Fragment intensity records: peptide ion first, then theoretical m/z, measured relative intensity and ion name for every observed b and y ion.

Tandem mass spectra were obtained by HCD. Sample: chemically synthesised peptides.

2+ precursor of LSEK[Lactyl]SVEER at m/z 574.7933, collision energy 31
175.119:3376(y1+) 201.123:2974(b2+) 304.162:5977(y2+) 309.161:24(b5++) 330.166:1234(b3+)
410.214:1847(y6++) 433.204:2054(y3+) 474.735:694(y7++) 518.251:902(y8++) 530.282:703(b4+)
532.273:3748(y4+) 619.305:10000(y5+) 716.383:280(b6+) 819.421:4854(y6+) 845.425:73(b7+)
948.463:4573(y7+) 974.468:104(b8+) 1035.495:5571(y8+)

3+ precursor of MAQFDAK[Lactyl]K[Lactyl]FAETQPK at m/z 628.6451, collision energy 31
147.113:1857(y1+) 203.085:2246(b2+) 244.166:9756(y2+) 331.143:4944(b3+) 337.179:381(y6++)
372.224:640(y3+) 410.714:728(y7++) 432.700:41(b7++) 473.272:3477(y4+) 478.212:817(b4+)
510.772:886(y8++) 532.758:292(b8++) 593.239:1644(b5+) 602.314:5239(y5+) 606.292:342(b9++)
610.830:966(y9++) 646.348:161(y10++) 664.276:2186(b6+) 673.352:10000(y6+) 820.420:9209(y7+)
864.392:2761(b7+) 1020.536:3667(y8+) 1064.508:1210(b8+) 1211.577:244(b9+) 1220.652:219(y9+)
1282.614:19(b10+) 1291.689:40(y10+) 1406.716:125(y11+)

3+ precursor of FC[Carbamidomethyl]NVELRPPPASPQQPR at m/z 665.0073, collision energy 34
175.119:2258(y1+) 272.172:744(y2+) 308.106:2842(b2+) 313.174:427(y5++) 400.230:245(y3+)
422.149:948(b3+) 460.226:196(b7++) 489.262:1310(y9++) 521.218:211(b4+) 528.289:297(y4+)
537.788:1530(y10++) 615.839:867(y11++) 625.342:1647(y5+) 641.324:372(b11++) 672.381:3315(y12++)
712.374:781(y6+) 736.902:4485(y13++) 783.411:528(y7+) 786.436:3467(y14++) 843.458:10000(y15++)
880.464:1462(y8+) 919.445:528(b7+) 923.473:2893(y16++) 977.516:701(y9+) 1074.569:4382(y10+)

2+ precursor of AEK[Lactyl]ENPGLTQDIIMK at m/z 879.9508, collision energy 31
147.113:5356(y1+) 201.087:2512(b2+) 278.153:3767(y2+) 391.237:2705(y3+) 401.203:10000(b3+)
504.321:1941(y4+) 530.246:1423(b4+) 558.310:2561(y10++) 615.332:1140(y11++) 619.348:1246(y5+)
628.294:673(b11++) 644.289:1351(b5+) 747.407:101(y6+) 844.432:1165(y14++) 848.455:3325(y7+)
911.447:807(b8+) 961.539:193(y8+) 1012.495:533(b9+) 1018.560:1002(y9+) 1115.613:9238(y10+)
1140.553:581(b10+) 1229.656:1500(y11+) 1255.580:169(b11+) 1358.698:1907(y12+) 1368.664:263(b12+)
1558.815:258(y13+)

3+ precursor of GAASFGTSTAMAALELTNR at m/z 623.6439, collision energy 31
129.066:4404(b2+) 175.119:6836(y1+) 200.103:4175(b3+) 287.135:1403(b4+) 289.162:2771(y2+)
373.214:678(y6++) 390.210:6670(y3+) 408.732:46(y7++) 434.203:869(b5+) 491.225:205(b6+)
503.294:8706(y4+) 592.273:1155(b7+) 595.814:160(y11++) 632.336:10000(y5+) 718.364:675(y14++)
745.420:6709(y6+) 816.457:4937(y7+) 835.414:513(y16++) 851.389:1588(b10+) 887.495:2333(y8+)
982.430:106(b11+) 1018.535:1475(y9+) 1053.467:144(b12+) 1089.572:763(y10+) 1124.504:188(b13+)
1190.620:829(y11+) 1277.652:704(y12+)

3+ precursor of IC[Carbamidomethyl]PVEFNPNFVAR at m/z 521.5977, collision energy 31
175.119:3005(y1+) 246.156:3740(y2+) 246.650:109(y4++) 274.122:5034(b2+) 303.672:34(y5++)
345.224:2079(y3+) 352.198:4221(y6++) 371.175:437(b3+) 409.219:242(y7++) 470.243:755(b4+)
492.293:4402(y4+) 547.275:113(y9++) 599.286:1332(b5+) 606.336:3455(y5+) 645.336:294(y11++)
703.389:10000(y6+) 725.351:11(y12++) 746.354:891(b6+) 817.432:970(y7+) 860.397:695(b7+)
964.500:359(y8+) 1071.493:20(b9+) 1093.542:952(y9+) 1192.611:108(y10+)

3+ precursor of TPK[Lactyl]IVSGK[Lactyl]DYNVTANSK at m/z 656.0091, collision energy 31
147.113:8730(y1+) 199.108:2520(b2+) 234.145:2028(y2+) 310.174:4973(y6++) 348.188:1326(y3+)
367.196:548(y7++) 399.224:2830(b3+) 419.225:1836(y4+) 478.277:1572(b8++) 506.241:648(y9++)
512.308:1247(b4+) 520.273:10000(y5+) 606.299:162(y10++) 611.376:5088(b5+) 619.341:5059(y6+)
674.343:348(b11++) 698.408:2283(b6+) 733.384:4482(y7+) 755.430:1360(b7+) 784.402:2479(y14++)
896.447:2808(y8+) 910.457:727(b16++) 955.546:189(b8+) 1011.474:1880(y9+) 1070.573:227(b9+)
1211.590:232(y10+)

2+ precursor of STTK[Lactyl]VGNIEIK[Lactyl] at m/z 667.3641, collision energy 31
189.087:2830(b2+) 290.135:373(b3+) 295.163:294(b5++) 323.674:58(b6++) 461.261:1198(y3+)
490.251:1708(b4+) 522.800:993(y8++) 573.324:515(y9++) 574.345:964(y4+) 589.319:363(b5+)
646.341:110(b6+) 688.388:512(y5+) 745.409:10000(y6+) 844.477:9429(y7+) 873.468:461(b8+)
1044.594:1543(y8+) 1115.594:119(b10+) 1145.641:1707(y9+)